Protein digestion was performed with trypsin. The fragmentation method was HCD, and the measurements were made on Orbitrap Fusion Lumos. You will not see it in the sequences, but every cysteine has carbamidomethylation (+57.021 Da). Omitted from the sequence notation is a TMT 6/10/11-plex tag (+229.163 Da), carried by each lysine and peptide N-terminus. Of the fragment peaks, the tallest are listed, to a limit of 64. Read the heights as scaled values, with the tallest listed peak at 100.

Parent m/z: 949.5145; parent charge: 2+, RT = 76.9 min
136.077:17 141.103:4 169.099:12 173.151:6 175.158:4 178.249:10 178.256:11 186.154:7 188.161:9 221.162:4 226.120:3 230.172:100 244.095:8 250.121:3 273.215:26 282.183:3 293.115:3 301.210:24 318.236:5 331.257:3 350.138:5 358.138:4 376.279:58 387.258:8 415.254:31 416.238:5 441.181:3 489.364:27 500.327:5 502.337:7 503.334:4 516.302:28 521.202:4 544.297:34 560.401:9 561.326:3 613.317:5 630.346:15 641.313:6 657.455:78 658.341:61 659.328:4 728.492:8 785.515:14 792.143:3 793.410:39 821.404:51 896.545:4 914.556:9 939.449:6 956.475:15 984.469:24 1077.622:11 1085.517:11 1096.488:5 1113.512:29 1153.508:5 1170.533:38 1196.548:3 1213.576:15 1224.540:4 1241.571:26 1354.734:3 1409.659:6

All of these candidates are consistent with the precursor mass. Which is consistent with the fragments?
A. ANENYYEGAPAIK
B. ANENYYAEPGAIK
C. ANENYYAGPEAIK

A. Matched b and y ions by option: 19 for A, 13 for B and 13 for C.

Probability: 0.99
Ions assigned: 230.172 = tag ion | 657.455 = y4 | 658.341 = b4 | 376.279 = y1 | 821.404 = b5 | 793.410 = a5 | 1170.533 = b8 | 544.297 = b3 | 415.254 = b2 | 1113.512 = b7 | 516.302 = a3 | 489.364 = y2 | 1241.571 = b9 | 273.215 = a1 | 301.210 = b1 | 984.469 = b6 | 136.077 = imm Y | 630.346 = a4 | 956.475 = a6 | 1213.576 = a9 | 785.515 = y6 | 169.099 = int AP | 1077.622 = y8 | 1085.517 = a7 | 560.401 = y3 | 914.556 = y7 | 244.095 = int NE | 728.492 = y5 | 387.258 = a2 | 641.313 = b4-NH3 | 1409.659 = b11 | 1153.508 = b8-NH3 | 350.138 = int YEG | 1096.488 = b7-NH3 | 521.202 = int NENY | 141.103 = int AP-CO | 358.138 = int NEN | 1224.540 = b9-NH3 | 896.545 = y7-H2O | 226.120 = int GAP | 293.115 = int YE | 1354.734 = y10 | 282.183 = int PAI | 441.181 = int NYY